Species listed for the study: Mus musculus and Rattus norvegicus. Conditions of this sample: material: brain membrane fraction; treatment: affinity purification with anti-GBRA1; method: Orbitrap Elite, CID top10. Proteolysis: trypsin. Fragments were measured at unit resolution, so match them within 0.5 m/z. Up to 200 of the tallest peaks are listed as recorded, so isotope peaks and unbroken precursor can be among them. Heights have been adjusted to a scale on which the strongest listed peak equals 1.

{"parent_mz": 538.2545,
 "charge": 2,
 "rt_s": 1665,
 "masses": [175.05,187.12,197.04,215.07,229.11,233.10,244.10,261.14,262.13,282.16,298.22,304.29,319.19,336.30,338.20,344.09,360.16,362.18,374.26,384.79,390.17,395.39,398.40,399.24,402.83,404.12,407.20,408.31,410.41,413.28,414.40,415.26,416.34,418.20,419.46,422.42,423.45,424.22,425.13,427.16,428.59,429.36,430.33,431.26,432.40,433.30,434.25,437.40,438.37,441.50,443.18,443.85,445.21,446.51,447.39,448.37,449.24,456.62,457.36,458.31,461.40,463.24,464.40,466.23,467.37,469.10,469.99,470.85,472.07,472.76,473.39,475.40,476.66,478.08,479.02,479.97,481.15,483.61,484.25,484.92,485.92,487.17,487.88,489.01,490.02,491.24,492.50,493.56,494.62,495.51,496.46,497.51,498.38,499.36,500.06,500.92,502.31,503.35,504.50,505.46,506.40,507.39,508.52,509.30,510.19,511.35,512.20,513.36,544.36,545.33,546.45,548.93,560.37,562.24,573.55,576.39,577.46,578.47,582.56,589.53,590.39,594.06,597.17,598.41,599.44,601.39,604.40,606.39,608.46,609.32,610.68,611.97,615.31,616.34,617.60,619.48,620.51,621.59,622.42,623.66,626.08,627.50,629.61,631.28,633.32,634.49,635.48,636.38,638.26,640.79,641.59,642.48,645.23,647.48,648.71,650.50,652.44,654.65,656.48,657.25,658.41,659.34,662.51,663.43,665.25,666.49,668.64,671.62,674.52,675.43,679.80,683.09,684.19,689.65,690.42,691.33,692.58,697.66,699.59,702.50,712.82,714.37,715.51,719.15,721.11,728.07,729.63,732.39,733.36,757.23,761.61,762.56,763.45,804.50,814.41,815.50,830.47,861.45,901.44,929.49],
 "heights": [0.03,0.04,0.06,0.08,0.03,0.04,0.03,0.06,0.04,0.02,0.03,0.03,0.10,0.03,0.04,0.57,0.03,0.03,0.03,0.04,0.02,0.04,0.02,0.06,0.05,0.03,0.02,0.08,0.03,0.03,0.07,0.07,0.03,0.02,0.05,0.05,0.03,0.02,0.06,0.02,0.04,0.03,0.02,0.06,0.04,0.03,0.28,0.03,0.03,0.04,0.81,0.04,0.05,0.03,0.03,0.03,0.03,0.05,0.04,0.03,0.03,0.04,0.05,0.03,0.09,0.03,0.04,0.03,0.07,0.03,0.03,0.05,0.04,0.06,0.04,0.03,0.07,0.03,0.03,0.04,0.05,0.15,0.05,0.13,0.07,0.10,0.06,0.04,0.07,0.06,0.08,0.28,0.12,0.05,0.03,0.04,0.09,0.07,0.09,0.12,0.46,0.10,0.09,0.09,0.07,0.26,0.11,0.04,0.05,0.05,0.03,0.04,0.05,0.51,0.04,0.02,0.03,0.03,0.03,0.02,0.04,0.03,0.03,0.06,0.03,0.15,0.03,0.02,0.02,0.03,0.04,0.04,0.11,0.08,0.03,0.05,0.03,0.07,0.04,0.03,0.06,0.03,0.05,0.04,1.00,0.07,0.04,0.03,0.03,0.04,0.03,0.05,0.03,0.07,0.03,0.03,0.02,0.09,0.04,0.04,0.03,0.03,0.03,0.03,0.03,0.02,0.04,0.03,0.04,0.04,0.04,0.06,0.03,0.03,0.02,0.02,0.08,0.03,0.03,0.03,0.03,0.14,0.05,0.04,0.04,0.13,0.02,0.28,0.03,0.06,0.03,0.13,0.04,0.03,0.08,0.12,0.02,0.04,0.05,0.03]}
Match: (fo)-SVEVAQDGSR, 0.80 or S(fo)VEVAQDGSR, 0.05
The site of the modification is ambiguous.
Peak annotations, taking the likeliest candidate: 319.19 y(3)+ +GSR; 434.25 y(4)+ +D; 562.24 y(5)+ +Q; 633.32 y(6)+ +A; 732.39 y(7)+ +V; 861.45 y(8)+ +E; 344.09 b(3)+ +(fo)-SVE; 443.18 b(4)+ +V; 814.41 b(8)+; 901.44 b(9)+ +S; 615.31 y(6)-H2O+; 714.37 y(7)-H2O+; 187.12 a(2)+; 634.49 y(6)+ isotope; 715.51 y(7)-H2O+ isotope; 733.36 y(7)+ isotope